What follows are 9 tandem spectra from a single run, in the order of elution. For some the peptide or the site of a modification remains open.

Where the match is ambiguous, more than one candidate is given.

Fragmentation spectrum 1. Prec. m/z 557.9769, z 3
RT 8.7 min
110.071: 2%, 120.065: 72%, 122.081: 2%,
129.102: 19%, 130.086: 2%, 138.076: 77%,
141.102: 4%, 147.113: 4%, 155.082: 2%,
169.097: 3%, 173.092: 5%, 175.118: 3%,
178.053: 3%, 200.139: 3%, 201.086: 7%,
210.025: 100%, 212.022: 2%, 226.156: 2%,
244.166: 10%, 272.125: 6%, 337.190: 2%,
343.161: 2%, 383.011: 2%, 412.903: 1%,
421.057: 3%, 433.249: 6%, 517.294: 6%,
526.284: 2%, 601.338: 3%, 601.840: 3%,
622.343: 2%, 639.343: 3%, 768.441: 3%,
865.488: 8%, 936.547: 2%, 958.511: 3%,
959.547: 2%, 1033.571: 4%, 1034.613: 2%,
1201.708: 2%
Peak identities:
y1 +K: 147.113
y2 +P: 244.166
y7: 768.441
y8 +P: 865.488
y8++: 433.249
y10 +PA: 1033.571
y10++: 517.294
y12++ +PA: 601.338
b2 +AE: 201.086
b3 +A: 272.125
b4 +A: 343.161
b7 +KPA: 639.343
b13++: 601.840
y1-H2O: 129.102
y1-NH3: 130.086
y2-H2O: 226.156
a2: 173.092
Sequences that fit:
#1 AEAAKPAPAPAARPEPK [confident]

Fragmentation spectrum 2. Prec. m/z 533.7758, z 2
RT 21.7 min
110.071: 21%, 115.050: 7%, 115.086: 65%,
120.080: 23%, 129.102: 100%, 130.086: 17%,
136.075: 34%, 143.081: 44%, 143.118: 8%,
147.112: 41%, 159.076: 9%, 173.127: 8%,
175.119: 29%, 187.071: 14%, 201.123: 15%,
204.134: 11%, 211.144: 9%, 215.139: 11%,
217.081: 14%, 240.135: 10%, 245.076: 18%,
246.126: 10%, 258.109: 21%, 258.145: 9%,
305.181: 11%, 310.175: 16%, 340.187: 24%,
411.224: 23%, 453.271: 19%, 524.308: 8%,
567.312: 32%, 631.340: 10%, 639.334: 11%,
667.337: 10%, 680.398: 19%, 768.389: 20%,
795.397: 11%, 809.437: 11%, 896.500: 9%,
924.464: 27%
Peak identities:
y1 +K: 147.112
y2 +Y: 310.175
y3 +T: 411.224
y5 +GV: 567.312
y6 +L: 680.398
y7 +E: 809.437
y8 +D: 924.464
b2 +AA: 143.081
b3 +D: 258.109
y1-H2O: 129.102
y1-NH3: 130.086
a2: 115.086
internal AD-CO: 159.076
internal VT-CO: 173.127
internal AD: 187.071
internal VT: 201.123
internal DE-CO: 217.081
internal GVT-H2O: 240.135
internal DE: 245.076
internal GVT: 258.145
Y immonium: 136.075
Sequences that fit:
#1 AADELGVTYK [confident]

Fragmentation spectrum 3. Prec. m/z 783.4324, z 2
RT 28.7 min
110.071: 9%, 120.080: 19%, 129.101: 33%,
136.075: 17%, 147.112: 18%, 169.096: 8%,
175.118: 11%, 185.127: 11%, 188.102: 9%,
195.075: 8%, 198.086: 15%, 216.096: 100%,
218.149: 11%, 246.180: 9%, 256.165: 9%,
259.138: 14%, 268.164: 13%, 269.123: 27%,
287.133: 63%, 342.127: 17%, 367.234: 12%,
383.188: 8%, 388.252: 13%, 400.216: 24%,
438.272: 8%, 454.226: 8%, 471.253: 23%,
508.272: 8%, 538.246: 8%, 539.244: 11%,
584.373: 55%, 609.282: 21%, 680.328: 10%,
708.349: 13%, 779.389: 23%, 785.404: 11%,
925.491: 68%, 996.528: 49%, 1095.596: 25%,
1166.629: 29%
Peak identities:
y1 +K: 147.112
y2 +A: 218.149
y4 +AV: 388.252
y6 +PV: 584.373
y9 +PED: 925.491
y10 +A: 996.528
y11 +V: 1095.596
y12 +A: 1166.629
b2 +NT: 216.096
b3 +A: 287.133
b4 +I: 400.216
b5 +A: 471.253
y1-H2O: 129.101
b2-H2O: 198.086
b3-H2O: 269.123
b4-NH3: 383.188
b5-NH3: 454.226
a2: 188.102
a3: 259.138
internal AP: 169.096
internal AI: 185.127
internal AIA: 256.165
internal VAP: 268.164
internal PED: 342.127
internal PVAV: 367.234
internal PEDPV: 538.246
internal PEDPVA: 609.282
Sequences that fit:
#1 NTAIAVAPEDPVAVAK [confident]

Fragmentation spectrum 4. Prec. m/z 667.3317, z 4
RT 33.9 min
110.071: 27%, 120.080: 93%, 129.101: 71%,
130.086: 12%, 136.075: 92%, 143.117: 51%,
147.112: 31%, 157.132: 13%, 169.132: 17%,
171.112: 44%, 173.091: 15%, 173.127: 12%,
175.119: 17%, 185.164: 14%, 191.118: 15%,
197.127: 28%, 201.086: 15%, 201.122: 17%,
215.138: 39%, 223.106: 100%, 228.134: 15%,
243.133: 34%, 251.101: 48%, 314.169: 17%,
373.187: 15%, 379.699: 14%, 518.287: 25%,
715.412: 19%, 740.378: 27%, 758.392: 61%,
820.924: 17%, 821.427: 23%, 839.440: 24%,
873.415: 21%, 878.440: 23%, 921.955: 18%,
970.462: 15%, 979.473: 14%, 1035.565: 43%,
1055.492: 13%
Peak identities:
y1 +K: 147.112
y6: 758.392
y6++: 379.699
y7 +D: 873.415
y14++: 820.924
b2 +SY: 251.101
y1-H2O: 129.101
y1-NH3: 130.086
y6-H2O: 740.378
a2: 223.106
internal EA-CO: 173.091
internal EA: 201.086
internal LE-CO: 215.138
internal NL: 228.134
internal LE: 243.133
internal LEA: 314.169
F immonium: 120.080
Y immonium: 136.075
y14++ iso1: 821.427
Sequences that fit:
#1 SYLEAFNSNGNNLQLKDPTC(cam)RPK [tentative]

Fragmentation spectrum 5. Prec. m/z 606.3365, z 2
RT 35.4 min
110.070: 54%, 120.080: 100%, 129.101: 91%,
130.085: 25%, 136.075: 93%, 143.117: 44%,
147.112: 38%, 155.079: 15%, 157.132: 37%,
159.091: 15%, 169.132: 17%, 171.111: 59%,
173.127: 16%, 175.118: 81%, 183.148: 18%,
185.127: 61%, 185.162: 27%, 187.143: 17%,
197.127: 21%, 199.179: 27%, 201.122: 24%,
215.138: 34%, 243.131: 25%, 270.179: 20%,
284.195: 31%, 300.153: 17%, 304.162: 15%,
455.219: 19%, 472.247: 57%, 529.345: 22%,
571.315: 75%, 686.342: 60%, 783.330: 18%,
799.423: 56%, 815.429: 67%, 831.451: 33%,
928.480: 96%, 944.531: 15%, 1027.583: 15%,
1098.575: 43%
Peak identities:
y1 +R: 175.118
y2 +E: 304.162
y4 +PA: 472.247
y5 +V: 571.315
y6 +D: 686.342
y7 +L: 799.423
y10 +GIE: 1098.575
b2 +IG: 171.111
b3 +I: 284.195
y4-NH3: 455.219
a2: 143.117
internal GIE: 300.153
Sequences that fit:
#1 IGIELDVPAER [confident]

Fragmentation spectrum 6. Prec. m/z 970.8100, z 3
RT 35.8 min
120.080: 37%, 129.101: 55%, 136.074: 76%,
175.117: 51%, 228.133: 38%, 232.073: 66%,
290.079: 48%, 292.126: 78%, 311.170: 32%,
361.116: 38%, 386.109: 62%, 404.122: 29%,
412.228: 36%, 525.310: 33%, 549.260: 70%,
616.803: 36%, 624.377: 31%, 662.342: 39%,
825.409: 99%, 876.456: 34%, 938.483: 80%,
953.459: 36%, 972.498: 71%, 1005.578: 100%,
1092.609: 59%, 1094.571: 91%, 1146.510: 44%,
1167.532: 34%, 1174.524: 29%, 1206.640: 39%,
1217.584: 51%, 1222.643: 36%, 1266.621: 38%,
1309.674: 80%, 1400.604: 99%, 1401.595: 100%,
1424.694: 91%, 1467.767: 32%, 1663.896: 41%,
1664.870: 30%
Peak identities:
y4: 412.228
y5 +I: 525.310
y6 +V: 624.377
y10: 1005.578
y11 +S: 1092.609
y12 +N: 1206.640
y14 +NF: 1467.767
y16 +PV: 1663.896
b2 +AC(cam): 232.073
b3 +E: 361.116
y1-H2O: 129.101
y25-H2O++: 1266.621
internal PVN: 311.170
F immonium: 120.080
Sequences that fit:
#1 AC(cam)EESAEGQVVSPVNFNSPGQVVIAGHK [fairly confident]

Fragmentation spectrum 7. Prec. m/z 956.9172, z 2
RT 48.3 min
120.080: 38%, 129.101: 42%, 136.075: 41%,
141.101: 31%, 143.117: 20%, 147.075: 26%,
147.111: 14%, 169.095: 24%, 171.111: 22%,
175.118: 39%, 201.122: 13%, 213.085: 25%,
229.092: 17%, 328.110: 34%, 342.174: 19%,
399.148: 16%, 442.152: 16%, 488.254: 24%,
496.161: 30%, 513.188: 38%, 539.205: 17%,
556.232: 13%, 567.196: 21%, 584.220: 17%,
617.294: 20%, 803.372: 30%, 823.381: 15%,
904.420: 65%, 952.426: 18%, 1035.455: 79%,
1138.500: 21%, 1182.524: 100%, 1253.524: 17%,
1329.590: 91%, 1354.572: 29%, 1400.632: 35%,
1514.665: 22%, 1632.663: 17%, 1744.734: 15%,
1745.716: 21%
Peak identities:
y1 +R: 175.118
y4 +QNA: 488.254
y5 +E: 617.294
y6 +W: 803.372
y7 +T: 904.420
y8 +M: 1035.455
y9 +F: 1182.524
y10 +F: 1329.590
y11 +A: 1400.632
y12 +N: 1514.665
y14 +DD: 1744.734
b2 +AP: 169.095
b4 +DD: 399.148
b5 +N: 513.188
b6 +A: 584.220
b5-NH3: 496.161
b6-NH3: 567.196
a2: 141.101
a6: 556.232
internal PD: 213.085
internal PDD: 328.110
internal PDDN: 442.152
F immonium: 120.080
Sequences that fit:
#1 APDDNAFFMTWEQNAR [confident]

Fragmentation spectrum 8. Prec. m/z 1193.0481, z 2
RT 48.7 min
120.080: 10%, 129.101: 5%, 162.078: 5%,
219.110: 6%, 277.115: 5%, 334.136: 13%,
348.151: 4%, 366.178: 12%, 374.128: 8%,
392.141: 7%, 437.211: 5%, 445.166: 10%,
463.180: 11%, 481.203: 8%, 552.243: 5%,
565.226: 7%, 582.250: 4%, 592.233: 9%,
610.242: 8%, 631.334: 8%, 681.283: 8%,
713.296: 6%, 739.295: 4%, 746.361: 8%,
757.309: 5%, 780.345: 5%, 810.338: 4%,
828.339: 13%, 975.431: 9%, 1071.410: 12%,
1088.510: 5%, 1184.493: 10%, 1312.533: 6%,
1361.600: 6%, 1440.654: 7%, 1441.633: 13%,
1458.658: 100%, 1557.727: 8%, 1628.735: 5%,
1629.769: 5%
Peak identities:
y5: 631.334
y6 +D: 746.361
y8 +ND: 975.431
y9 +I: 1088.510
y12 +GSE: 1361.600
y13 +P: 1458.658
y14 +V: 1557.727
b2 +EF: 277.115
b3 +D: 392.141
b4 +A: 463.180
b5 +F: 610.242
b6 +F: 757.309
b7 +A: 828.339
y1-H2O: 129.101
y13-H2O: 1440.654
y13-NH3: 1441.633
b3-H2O: 374.128
b4-H2O: 445.166
b5-H2O: 592.233
b6-H2O: 739.295
b7-H2O: 810.338
a5: 582.250
internal AF: 219.110
internal FDA: 334.136
internal AFF: 366.178
internal AFFA: 437.211
internal FDAF: 481.203
F immonium: 120.080
Sequences that fit:
#1 EFDAFFAVPGSEINDDNEIQK [confident]

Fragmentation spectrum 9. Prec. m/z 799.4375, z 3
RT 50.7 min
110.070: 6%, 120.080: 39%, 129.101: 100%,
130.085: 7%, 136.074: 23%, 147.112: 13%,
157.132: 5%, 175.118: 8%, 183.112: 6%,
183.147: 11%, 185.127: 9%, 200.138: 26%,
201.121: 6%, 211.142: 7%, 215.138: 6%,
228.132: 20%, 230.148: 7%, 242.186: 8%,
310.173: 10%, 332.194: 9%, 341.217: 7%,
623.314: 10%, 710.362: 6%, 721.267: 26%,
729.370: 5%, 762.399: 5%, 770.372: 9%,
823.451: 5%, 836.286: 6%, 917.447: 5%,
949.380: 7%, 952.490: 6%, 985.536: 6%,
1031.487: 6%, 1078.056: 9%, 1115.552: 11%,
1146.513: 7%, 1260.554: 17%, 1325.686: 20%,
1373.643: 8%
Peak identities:
y1 +K: 147.112
y2 +Y: 310.173
y6: 710.362
y7 +L: 823.451
y8 +E: 952.490
y9 +Y: 1115.552
y11 +PL: 1325.686
y19++: 1078.056
b2 +IK: 242.186
b7: 729.370
y1-H2O: 129.101
y1-NH3: 130.085
Y immonium: 136.074
Sequences that fit:
#1 IKADTEALTKPLYELSAELYK [fairly confident]

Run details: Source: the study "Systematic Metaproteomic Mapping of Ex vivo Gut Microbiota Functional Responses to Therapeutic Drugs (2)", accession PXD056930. Experimental condition: organism: human gut metagenome; material: feces (ex vivo cultured gut microbiota). The proteins underwent trypsin digestion. Which instrument and fragmentation? Orbitrap Exploris 480 and HCD.